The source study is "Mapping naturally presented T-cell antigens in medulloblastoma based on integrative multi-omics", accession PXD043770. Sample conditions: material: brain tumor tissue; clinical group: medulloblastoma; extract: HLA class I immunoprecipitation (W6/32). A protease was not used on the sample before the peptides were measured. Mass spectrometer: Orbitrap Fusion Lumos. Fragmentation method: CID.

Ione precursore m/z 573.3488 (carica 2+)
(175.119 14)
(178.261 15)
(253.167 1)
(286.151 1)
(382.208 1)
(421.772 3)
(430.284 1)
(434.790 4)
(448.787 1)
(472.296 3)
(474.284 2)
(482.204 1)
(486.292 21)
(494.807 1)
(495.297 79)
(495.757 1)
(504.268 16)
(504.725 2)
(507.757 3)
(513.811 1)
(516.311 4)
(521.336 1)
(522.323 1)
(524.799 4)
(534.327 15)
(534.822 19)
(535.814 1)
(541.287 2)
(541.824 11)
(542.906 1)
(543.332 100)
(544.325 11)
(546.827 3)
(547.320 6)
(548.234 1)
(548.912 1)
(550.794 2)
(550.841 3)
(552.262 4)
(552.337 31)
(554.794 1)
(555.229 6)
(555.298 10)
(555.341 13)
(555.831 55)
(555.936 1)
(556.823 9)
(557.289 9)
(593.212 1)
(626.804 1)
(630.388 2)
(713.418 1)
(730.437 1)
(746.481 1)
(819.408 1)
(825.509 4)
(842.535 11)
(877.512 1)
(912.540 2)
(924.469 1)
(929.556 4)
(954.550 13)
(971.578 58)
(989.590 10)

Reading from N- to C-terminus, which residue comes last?
Arginine, written R.

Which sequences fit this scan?
RLFGRVLER, 99%

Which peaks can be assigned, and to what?
ion	m/z
y1	175.119
b2-NH3	253.167
y2-H2O	286.151
b7 2+	421.772
b4	474.284
b8 2+	486.292
y8 2+	495.297
y4	516.311
b5	630.388
b7-NH3	825.509
b7	842.535
b8-NH3	954.550
b8	971.578
y8	989.590

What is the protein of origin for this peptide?
Endoplasmic reticulum protein SC65 (P3H4, Q92791), residues 104 to 112.

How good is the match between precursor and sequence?
The mass error is +0.1 ppm, as the calculated m/z is 573.3487.

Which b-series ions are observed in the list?
b4, b5, b7 and b8.

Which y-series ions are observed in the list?
y1, y4 and y8.